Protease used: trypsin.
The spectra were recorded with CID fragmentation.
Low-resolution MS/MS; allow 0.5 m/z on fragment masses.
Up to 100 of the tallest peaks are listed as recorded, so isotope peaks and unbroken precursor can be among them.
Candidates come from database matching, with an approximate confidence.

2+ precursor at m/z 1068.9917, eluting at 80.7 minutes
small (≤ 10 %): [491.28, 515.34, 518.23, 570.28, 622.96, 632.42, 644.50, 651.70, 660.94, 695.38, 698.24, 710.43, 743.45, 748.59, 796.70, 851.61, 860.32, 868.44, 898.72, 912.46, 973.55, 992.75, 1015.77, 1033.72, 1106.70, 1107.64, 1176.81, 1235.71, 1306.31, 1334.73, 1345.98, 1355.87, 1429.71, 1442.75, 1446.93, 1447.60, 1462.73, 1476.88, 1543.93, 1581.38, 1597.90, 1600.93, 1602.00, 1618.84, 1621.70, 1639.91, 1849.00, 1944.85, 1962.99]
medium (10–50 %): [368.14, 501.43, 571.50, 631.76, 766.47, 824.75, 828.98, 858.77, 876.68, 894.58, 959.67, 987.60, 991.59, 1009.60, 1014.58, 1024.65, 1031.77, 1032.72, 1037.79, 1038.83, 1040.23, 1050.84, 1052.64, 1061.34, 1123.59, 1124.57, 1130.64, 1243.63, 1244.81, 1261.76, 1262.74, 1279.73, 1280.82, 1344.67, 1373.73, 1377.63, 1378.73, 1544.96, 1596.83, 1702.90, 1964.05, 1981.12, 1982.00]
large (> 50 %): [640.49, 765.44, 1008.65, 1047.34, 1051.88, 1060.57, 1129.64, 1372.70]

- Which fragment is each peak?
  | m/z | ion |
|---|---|
| 765.44 | y7 |
| 894.58 | y8 |
| 1008.65 | y9 |
| 1123.59 | y10 |
| 1279.73 | y11 |
| 640.49 | y11 2+ |
| 828.98 | y14 2+ |
| 987.60 | y17 2+ |
| 368.14 | b3 |
| 644.50 | b5 |
| 743.45 | b6 |
| 1014.58 | b8 |
| 1129.64 | b9 |
| 1243.63 | b10 |
| 1372.70 | b11 |
| 1429.71 | b12 |
| 1543.93 | b13 |
| 1600.93 | b14 |
| 851.61 | b15 2+ |
| 1849.00 | b16 |
| 1962.99 | b17 |
| 748.59 | y7-NH3 |
| 991.59 | y9-NH3 |
| 1261.76 | y11-H2O |
| 1262.74 | y11-NH3 |
| 1377.63 | y12-NH3 |
| 1944.85 | b17-H2O |
| 1344.67 | a11 |
| 766.47 | y7 13C |
| 992.75 | y9-NH3 13C |
| 1009.60 | y9 13C |
| 1015.77 | b8 13C |
| 1124.57 | y10 13C |
| 1130.64 | b9 13C |
| 1244.81 | b10 13C |
| 1280.82 | y11 13C |
| 1373.73 | b11 13C |
| 1378.73 | y12-NH3 13C |
| 1602.00 | b14 13C |

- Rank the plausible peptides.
  YGFIYVDRDNEGNGTFNR
Confidence: very strong, 99%
Lower-ranked matches: none close

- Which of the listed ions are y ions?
  y7, y8, y9, y10, y11, y14 and y17.

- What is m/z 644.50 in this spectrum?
  It is b5 at m/z 644.50: the first 5 residues (YGFIY), charge 1+.